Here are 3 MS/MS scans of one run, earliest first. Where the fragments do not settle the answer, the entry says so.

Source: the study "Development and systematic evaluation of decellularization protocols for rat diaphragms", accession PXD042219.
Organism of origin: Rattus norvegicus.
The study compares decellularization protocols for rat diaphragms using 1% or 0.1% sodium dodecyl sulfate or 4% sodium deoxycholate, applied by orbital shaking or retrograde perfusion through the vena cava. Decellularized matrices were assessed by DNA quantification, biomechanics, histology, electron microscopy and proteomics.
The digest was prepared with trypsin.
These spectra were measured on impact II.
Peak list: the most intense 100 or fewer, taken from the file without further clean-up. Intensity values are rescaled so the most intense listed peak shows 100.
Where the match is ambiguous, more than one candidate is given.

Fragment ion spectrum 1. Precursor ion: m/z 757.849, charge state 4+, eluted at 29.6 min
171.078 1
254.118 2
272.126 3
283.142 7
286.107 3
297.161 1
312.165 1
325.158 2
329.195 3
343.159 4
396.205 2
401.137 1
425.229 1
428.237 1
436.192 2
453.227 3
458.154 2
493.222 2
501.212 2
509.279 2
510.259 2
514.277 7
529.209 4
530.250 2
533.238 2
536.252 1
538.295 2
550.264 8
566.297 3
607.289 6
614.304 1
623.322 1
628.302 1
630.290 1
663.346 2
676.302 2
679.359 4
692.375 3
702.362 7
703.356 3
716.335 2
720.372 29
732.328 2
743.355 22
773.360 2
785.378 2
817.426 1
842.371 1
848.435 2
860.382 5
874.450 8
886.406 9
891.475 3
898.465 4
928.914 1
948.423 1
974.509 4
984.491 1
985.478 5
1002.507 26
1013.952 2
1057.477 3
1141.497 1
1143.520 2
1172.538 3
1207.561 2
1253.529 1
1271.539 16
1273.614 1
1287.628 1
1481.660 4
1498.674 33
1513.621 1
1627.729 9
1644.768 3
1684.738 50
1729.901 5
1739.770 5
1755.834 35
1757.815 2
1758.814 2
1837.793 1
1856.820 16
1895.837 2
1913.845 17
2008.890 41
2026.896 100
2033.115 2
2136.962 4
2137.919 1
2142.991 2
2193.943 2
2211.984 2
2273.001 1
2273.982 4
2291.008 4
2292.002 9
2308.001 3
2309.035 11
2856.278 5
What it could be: {"GPP[Oxidation]GPQGLPGQP[Oxidation]GTAGEP[Oxidation]GRDGNP[Oxidation]GSDGQPGR": 0.40, "GP[Oxidation]PGPQGLPGQP[Oxidation]GTAGEP[Oxidation]GRDGNP[Oxidation]GSDGQPGR": 0.30, "anything else": 0.30}
Too few site-determining ions to place the modification firmly.
Interpreted peaks (best match): 171.08 (P[Oxidation]G internal) | 272.13 (P[Oxidation]GT internal) | 283.14 (GPQ internal) | 312.17 (y3-NH3) | 329.20 (y3) | 514.28 (y5) | 533.24 (b6-NH3) | 550.26 (b6) | 566.30 (P[Oxidation]GPQGL internal) | 607.29 (b7) | 676.30 (y21+++) | 692.38 (a8) | 702.36 (b8-H2O) | 716.34 (y7) | 720.37 (b8) | 773.36 (y8) | 817.43 (b9) | 874.45 (b10) | 886.41 (y9) | 928.91 (y19++) | 948.42 (y20-H2O++) | 974.51 (a11) | 984.49 (b11-H2O) | 985.48 (b11-NH3) | 1002.51 (b11) | 1013.95 (y21++) | 1057.48 (y11) | 1273.61 (b14) | 1481.66 (y15-NH3) | 1498.67 (y15) | 1627.73 (y16) | 1684.74 (y17) | 1856.82 (y19) | 1895.84 (y20-H2O) | 1913.85 (y20) | 2008.89 (y21-H2O) | 2026.90 (y21) | 2136.96 (y22-H2O) | 2137.92 (y22-NH3) | 2142.99 (b23) | 2211.98 (y23) | 2291.01 (y24-H2O) | 2292.00 (y24-NH3) | 2309.04 (y24)

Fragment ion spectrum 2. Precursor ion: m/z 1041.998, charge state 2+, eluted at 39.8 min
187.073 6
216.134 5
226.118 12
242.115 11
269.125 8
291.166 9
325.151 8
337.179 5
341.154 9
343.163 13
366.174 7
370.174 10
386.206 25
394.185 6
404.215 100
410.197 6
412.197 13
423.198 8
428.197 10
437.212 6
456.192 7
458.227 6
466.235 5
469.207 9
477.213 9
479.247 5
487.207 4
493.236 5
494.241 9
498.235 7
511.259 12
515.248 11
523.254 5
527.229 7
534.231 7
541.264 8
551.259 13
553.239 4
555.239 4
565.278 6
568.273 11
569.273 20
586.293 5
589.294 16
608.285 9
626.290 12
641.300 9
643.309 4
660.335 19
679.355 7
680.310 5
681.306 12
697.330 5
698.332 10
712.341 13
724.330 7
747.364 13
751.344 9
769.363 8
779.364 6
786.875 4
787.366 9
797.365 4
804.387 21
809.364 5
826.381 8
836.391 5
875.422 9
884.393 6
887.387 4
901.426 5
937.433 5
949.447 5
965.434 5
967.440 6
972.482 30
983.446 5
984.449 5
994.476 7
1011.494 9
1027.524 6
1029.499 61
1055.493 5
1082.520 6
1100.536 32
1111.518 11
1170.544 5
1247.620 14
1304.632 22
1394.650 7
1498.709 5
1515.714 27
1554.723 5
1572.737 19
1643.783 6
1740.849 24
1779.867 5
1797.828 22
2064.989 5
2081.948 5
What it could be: none found

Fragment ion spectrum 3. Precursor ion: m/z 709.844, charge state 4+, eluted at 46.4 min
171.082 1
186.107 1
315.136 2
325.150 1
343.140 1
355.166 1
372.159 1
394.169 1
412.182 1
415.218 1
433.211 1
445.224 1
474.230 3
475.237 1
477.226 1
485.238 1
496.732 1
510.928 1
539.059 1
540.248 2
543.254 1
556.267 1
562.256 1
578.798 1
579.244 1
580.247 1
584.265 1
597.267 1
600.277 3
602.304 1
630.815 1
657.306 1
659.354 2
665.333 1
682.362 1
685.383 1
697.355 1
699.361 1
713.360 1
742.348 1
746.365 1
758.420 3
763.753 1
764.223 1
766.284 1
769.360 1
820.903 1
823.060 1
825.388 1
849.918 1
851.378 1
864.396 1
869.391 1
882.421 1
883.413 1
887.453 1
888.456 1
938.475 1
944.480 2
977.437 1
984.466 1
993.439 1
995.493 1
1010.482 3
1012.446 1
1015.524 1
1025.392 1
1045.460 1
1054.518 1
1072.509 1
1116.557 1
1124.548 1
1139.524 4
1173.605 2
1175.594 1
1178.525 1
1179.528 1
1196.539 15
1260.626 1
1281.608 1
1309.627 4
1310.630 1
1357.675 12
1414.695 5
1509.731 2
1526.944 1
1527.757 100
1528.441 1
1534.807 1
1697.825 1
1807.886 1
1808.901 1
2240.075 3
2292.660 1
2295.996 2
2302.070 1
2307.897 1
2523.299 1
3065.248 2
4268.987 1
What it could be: {"GEQGPAGPP[Oxidation]GFQGLP[Oxidation]GPSGTAGEVGKP[Oxidation]GER": 0.35, "anything else": 0.65}
Interpreted peaks: 315.14 (b3) | 325.15 (GPP[Oxidation]G internal) | 355.17 (P[Oxidation]GPS internal) | 372.16 (b4) | 412.18 (EQGP internal) | 474.23 (y4) | 475.24 (y4 iso1) | 540.25 (b6) | 578.80 (y12-NH3++) | 579.24 (b7-H2O) | 580.25 (b7-H2O iso1) | 597.27 (b7) | 600.28 (PP[Oxidation]GFQG internal) | 630.82 (y13++) | 659.35 (y6) | 758.42 (y7) | 864.40 (b10) | 887.45 (y8) | 888.46 (y8 iso1) | 944.48 (y9) | 993.44 (b11-H2O) | 1015.52 (y10) | 1116.56 (y11) | 1139.52 (b12) | 1173.61 (y12) | 1175.59 (y25-H2O++) | 1178.53 (b13-H2O) | 1179.53 (b13-H2O iso1) | 1196.54 (b13) | 1260.63 (y13) | 1309.63 (b14) | 1310.63 (b14 iso1) | 1357.68 (y14) | 1414.70 (y15) | 1509.73 (y16-H2O) | 1527.76 (y16) | 1697.83 (y18) | 1807.89 (y19-H2O) | 1808.90 (y19-NH3) | 2240.08 (y23)